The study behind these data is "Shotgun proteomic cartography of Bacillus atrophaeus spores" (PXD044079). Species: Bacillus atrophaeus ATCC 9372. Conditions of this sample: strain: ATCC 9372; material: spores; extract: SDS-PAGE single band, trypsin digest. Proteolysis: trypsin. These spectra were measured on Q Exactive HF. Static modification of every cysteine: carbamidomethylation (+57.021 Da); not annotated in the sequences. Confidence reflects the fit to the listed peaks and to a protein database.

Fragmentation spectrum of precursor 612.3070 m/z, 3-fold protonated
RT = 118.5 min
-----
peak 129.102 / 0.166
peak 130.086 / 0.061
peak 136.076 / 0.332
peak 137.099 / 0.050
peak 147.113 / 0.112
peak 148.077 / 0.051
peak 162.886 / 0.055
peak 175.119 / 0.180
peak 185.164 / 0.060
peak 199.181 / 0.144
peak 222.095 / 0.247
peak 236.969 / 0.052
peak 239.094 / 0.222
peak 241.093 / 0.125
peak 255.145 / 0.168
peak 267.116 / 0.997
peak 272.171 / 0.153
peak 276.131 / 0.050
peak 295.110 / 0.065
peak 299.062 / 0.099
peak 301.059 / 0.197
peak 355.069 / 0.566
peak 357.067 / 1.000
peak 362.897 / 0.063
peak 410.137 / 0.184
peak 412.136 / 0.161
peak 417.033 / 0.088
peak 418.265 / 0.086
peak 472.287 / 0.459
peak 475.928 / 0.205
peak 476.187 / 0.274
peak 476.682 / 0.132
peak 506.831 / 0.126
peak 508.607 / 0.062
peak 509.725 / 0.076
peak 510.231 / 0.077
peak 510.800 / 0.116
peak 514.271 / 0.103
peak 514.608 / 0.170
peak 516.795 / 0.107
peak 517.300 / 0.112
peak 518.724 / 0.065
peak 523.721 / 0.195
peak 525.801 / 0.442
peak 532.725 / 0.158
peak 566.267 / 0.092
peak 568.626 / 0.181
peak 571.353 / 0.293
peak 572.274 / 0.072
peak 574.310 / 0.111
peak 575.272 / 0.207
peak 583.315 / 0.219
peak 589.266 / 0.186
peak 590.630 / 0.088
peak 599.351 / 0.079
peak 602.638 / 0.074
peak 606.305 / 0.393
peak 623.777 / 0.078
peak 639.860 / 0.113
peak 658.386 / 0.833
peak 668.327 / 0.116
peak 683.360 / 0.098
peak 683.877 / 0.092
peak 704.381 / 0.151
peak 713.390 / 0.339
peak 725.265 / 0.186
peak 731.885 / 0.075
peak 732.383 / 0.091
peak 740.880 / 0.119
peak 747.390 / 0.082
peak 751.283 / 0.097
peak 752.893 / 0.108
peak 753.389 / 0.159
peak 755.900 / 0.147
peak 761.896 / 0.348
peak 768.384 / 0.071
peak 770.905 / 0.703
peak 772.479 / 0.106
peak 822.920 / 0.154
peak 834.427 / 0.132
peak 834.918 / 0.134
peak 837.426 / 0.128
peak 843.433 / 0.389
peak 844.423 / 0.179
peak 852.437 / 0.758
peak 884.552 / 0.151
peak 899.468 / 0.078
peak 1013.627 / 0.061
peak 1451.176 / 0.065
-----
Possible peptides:
* MYDFLDKLISVSLPR and a calcium ion in place of two protons (+37.947 Da), position not fixed by the fragments	fairly confident, 90%
Species: Bacillus atrophaeus; Observed mass: 1833.899 Da
Fragment annotation: imm Y 136.076, y1 175.119, y2-NH3 255.145, a2 267.116, y2 272.171, b2 295.110, b3 410.137, y4 472.287, y12^3 475.928, b7^2 476.187, y9^2 506.831, y13^3 514.271, y13^3 M+1 514.608, b8-H2O^2 523.721, b8^2 532.725, y14^3 568.626, y5 571.353, y10-H2O^2 574.310, y10^2 583.315, b9^2 589.266, prec-H2O^3 606.305, b10-H2O^2 623.777, y11^2 639.860, y6 658.386, y12-H2O^2 704.381, y12^2 713.390, y13-H2O^2 761.896, y13^2 770.905, y14-H2O^2 843.433, y14^2 852.437, y8 884.552